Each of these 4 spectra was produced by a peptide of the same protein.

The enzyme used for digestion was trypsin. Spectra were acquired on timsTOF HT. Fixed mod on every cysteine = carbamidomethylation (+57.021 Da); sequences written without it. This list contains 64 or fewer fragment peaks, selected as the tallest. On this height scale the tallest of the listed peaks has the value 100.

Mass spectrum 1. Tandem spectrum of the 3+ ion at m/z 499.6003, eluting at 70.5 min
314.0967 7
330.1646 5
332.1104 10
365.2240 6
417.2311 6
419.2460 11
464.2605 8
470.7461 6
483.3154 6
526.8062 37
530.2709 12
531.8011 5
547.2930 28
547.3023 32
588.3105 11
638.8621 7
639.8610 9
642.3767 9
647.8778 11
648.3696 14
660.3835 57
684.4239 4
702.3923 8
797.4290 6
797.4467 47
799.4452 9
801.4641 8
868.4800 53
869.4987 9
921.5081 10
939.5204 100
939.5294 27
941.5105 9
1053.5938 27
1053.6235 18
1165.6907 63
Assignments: 419.25 -> y3; 547.30 -> y4; 660.38 -> y5; 797.45 -> y6; 868.48 -> y7; 939.52 -> y8; 526.81 -> y9++; 1165.69 -> y10; 647.88 -> y11++; 332.11 -> b3; 530.27 -> y4-NH3; 638.86 -> y11-H2O++; 314.10 -> b3-H2O; 330.16 -> int. SEL
Proposed sequence: DSELIAAHLQMLR, near certain, 99%

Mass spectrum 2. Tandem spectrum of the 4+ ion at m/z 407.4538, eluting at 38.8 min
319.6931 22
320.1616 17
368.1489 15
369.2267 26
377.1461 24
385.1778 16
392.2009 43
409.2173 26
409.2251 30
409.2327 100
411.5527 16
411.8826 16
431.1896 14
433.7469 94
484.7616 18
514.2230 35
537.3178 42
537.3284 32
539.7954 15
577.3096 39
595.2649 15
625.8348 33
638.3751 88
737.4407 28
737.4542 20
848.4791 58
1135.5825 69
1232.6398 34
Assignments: 409.23 -> y3; 537.33 -> y4; 638.38 -> y5; 319.69 -> y5++; 737.44 -> y6; 369.23 -> y6++; 433.75 -> y7++; 577.31 -> y10++; 625.83 -> y11++; 377.15 -> b3; 392.20 -> y3-NH3; 848.48 -> y7-H2O; 539.80 -> y9-H2O++; 1135.58 -> y10-H2O; 1232.64 -> y11-H2O
Proposed sequence: NDFPGETEVTKPHR, near certain, 99%

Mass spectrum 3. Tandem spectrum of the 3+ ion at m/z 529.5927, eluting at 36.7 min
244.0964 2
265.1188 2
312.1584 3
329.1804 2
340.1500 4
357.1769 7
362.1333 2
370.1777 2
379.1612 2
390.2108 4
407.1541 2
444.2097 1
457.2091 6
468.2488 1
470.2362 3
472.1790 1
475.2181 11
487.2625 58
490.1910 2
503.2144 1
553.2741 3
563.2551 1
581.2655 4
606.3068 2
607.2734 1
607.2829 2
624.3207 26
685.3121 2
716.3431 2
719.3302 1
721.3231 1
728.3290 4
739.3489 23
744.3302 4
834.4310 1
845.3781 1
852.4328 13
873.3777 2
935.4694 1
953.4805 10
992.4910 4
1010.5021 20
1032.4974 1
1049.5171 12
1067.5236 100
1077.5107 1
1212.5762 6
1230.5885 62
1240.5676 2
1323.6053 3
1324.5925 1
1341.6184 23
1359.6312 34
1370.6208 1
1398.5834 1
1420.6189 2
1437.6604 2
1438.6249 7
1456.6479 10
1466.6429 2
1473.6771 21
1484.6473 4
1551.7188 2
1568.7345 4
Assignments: 390.21 -> y4; 487.26 -> y5; 624.32 -> y6; 739.35 -> y7; 370.18 -> y7++; 852.43 -> y8; 953.48 -> y9; 1010.50 -> y10; 1067.52 -> y11; 1230.59 -> y12; 1359.63 -> y13; 1473.68 -> y14; 357.18 -> b3; 470.24 -> y5-NH3; 606.31 -> y6-H2O; 935.47 -> y9-H2O; 992.49 -> y10-H2O; 1049.52 -> y11-H2O; 1212.58 -> y12-H2O; 1341.62 -> y13-H2O; 1456.65 -> y14-NH3; 728.33 -> y14-H2O++; 340.15 -> b3-NH3; 503.21 -> b4-NH3; 329.18 -> a3; 379.16 -> int. YGGT; 407.15 -> int. NEY
Proposed sequence: LNEYGGTIDHPGGTR, near certain, 99%

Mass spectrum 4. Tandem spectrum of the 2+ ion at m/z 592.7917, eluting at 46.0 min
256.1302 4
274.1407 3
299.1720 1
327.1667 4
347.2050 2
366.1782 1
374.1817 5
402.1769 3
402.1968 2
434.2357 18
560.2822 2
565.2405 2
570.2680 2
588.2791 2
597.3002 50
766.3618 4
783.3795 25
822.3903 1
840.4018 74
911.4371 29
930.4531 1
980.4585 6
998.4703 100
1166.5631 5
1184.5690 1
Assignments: 347.21 -> y3; 434.24 -> y4; 597.30 -> y5; 783.38 -> y6; 840.40 -> y7; 911.44 -> y8; 998.47 -> y9; 274.14 -> b3; 402.20 -> b5; 588.28 -> b6; 822.39 -> y7-H2O; 980.46 -> y9-H2O; 256.13 -> b3-H2O; 327.17 -> b4-H2O; 570.27 -> b6-H2O; 560.28 -> a6; 1184.57 -> precursor; 402.18 -> int. SAGW
Proposed sequence: SVSAGWYSTAR, near certain, 99%

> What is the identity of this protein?
Phage protein (A0A6M4B773, Pseudomonas phage).

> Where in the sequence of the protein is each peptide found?
DSELIAAHLQMLR (6-18), SVSAGWYSTAR (24-34), LNEYGGTIDHPGGTR (53-67), NDFPGETEVTKPHR (86-99).

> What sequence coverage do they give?
53 of its 193 residues (27%).